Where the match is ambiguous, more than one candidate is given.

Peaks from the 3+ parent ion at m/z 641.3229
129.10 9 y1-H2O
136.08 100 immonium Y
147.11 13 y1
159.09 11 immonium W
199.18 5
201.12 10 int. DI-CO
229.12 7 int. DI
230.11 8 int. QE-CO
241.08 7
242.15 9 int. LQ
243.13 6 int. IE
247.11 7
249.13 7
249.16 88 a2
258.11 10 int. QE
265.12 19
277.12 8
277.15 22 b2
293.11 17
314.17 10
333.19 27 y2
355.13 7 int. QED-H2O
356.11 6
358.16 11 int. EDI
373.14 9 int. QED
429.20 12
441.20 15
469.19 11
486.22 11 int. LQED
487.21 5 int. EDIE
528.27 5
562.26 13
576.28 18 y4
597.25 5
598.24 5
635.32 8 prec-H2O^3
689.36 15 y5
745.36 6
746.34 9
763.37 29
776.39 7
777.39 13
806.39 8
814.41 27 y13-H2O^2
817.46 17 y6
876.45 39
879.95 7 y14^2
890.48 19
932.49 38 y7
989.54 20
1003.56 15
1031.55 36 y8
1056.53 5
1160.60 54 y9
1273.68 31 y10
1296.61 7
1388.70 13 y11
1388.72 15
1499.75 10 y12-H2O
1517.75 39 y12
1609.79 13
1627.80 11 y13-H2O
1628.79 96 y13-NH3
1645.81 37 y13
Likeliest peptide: YLQEDIEVDKINEWK
Chance of being right: 99%
Modifications: none
Elemental formula: C87H132N20O29
Theoretical neutral mass: 1920.9469 Da
Precursor error: -0.0 ppm
Share of listed intensity explained: 70%
Bonds covered: 13 of 14
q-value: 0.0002
Protein match: Insulin-degrading enzyme (LOC113505516, A0A7E5WU41)
Location: 488-502
Observed mass: 1920.947 Da
Residues the ladder does not order: N12-E13

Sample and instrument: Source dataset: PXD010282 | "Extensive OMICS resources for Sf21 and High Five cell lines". The study's record names Spodoptera frugiperda and Trichoplusia ni. Conditions of this sample: strain: High Five; material: cells; extract: tryptic peptides, high pH reversed-phase prefractionated; method: MaxQuant Andromeda peak list, HCD FTMS. The proteins had been digested by trypsin. Charge deconvolution was applied to those fragments whose charge was readable.